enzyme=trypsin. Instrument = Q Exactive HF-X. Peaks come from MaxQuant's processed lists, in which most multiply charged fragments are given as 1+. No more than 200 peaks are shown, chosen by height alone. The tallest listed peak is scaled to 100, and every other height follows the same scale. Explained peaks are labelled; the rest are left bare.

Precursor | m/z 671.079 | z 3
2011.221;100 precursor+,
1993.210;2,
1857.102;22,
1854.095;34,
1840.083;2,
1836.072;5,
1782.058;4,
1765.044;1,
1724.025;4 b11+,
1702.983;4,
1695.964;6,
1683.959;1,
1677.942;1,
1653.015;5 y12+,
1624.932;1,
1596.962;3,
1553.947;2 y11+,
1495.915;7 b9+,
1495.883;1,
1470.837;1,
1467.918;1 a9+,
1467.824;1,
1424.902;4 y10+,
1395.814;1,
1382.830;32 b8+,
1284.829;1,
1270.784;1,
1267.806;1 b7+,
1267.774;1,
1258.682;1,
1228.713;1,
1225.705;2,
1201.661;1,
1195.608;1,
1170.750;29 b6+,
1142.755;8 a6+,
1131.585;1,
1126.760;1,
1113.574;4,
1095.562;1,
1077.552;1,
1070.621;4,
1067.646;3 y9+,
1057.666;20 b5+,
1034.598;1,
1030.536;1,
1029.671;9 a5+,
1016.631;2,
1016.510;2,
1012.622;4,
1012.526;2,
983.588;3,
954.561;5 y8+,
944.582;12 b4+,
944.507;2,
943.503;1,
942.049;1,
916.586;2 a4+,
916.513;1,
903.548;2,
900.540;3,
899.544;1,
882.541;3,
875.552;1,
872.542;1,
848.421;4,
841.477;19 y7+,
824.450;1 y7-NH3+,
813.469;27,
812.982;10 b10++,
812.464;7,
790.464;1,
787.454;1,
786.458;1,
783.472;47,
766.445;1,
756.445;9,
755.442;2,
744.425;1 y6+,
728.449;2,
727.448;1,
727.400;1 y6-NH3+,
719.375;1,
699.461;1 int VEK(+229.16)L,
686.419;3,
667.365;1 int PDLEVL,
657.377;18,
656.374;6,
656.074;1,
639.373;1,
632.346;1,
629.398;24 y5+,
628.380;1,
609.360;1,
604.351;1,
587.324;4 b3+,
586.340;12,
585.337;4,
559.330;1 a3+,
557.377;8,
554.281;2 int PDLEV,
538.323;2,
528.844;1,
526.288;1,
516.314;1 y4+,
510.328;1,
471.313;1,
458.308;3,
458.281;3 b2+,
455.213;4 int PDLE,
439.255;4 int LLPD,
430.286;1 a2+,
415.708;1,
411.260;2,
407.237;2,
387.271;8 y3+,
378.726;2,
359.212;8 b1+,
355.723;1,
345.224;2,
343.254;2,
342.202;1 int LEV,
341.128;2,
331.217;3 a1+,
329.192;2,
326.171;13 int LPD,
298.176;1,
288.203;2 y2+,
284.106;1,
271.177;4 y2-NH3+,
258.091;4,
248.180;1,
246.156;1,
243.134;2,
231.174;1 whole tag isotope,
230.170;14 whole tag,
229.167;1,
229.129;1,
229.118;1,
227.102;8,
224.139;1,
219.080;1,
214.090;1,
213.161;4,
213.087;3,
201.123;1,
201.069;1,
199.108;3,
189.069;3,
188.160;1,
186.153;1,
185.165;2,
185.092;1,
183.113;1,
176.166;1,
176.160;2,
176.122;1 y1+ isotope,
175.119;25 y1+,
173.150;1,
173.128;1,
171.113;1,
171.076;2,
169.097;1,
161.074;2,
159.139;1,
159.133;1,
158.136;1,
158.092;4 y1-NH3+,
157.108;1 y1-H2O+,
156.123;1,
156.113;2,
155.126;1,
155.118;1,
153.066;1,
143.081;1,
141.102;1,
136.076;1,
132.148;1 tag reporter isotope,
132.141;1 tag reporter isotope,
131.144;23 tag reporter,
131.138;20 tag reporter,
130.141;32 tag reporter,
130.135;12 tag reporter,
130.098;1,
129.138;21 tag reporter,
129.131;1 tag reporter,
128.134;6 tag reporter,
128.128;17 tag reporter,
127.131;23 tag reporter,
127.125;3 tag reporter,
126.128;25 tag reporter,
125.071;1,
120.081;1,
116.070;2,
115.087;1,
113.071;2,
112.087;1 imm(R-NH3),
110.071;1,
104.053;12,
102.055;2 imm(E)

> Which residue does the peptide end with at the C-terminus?
Arginine, R.

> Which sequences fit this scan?
(+229.16)-EVEK(+229.16)LLPDLEVLR
Match confidence: almost certain

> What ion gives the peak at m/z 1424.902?
mz=1424.902; ion=y10+; description=the last 10 residues (KLLPDLEVLR), charge 1+

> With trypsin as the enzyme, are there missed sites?
The enzyme failed to cut after K4, giving a count of 1.

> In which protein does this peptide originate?
Envoplakin (EVPL, Q92817), residues 1230 to 1242.

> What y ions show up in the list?
y1, y2, y3, y4, y5, y6, y7, y8, y9, y10, y11 and y12.